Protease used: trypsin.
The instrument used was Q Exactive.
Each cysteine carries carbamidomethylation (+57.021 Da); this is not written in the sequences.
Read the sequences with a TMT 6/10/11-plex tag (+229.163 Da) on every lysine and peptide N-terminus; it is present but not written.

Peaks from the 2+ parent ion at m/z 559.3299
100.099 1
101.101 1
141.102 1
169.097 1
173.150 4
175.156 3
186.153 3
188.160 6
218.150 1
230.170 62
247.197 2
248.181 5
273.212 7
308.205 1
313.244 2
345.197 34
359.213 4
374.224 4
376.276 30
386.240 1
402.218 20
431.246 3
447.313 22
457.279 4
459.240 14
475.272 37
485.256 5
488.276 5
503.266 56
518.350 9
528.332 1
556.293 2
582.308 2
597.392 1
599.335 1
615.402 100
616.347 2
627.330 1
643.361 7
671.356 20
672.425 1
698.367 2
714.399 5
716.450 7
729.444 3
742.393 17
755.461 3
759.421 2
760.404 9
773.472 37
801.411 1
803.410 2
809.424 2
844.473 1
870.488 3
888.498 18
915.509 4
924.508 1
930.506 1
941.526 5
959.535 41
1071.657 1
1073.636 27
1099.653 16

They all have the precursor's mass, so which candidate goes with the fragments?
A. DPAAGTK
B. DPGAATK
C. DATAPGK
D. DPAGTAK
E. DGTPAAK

DGTPAAK, candidate E.

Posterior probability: 0.90
What each peak is:
ion	m/z
y1	376.28
y2	447.31
y3	518.35
y4	615.40
y4(2+)	308.21
y5	716.45
y6	773.47
b1	345.20
b2	402.22
b3	503.27
b5	671.36
b6	742.39
y4-H2O	597.39
y6-H2O	755.46
b3-H2O	485.26
b4-H2O	582.31
a2	374.22
a3	475.27
a5	643.36
a6	714.40
int PA-CO	141.10
int PA	169.10
cleaved tag	230.17